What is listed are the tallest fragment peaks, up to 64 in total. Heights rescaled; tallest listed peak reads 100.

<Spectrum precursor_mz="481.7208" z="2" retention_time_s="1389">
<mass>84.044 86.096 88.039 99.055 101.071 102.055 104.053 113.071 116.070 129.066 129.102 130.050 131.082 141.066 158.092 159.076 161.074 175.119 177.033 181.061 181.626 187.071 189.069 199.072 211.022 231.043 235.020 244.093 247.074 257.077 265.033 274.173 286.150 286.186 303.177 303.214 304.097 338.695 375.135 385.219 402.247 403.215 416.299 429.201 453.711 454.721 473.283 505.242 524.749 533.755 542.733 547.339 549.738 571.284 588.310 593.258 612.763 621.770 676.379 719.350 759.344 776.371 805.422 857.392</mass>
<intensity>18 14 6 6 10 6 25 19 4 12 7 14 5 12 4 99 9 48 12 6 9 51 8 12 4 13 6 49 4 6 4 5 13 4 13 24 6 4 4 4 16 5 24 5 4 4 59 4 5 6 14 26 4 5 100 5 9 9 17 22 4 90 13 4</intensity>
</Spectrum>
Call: DAGMDAVQR
How sure: 0.99
Runners-up: none close
Modifications: none; Precursor error: -1.7 ppm; Backbone bonds with an ion: 7 of 8; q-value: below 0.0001; Order not shown by the fragments: D1-A2
Identified fragments: Imm-Q-17 (84.044) | a1 (88.039) | Imm-Q (101.071) | Imm-M (104.053) | internal AG (129.066) | y1-17 (158.092) | a2 (159.076) | internal GM-28 (161.074) | y1 (175.119) | b2 (187.071) | internal GM (189.069) | b3 (244.093) | internal MD (247.074) | y2-17 (286.150) | y2 (303.177) | internal GMD (304.097) | b4 (375.135) | y3-17 (385.219) | y3 (402.247) | y4 (473.283) | y5-17 (571.284) | y5 (588.310) | y6 (719.350) | y7-17 (759.344) | y7 (776.371)

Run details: Organism: Arabidopsis thaliana. The sample: genotype: DCS1 overexpression (YFP tag); treatment: immunoprecipitation bait DCS1 (YFP tag). Enzyme: trypsin. Peptides were fragmented with HCD and the spectra were recorded on Orbitrap Fusion.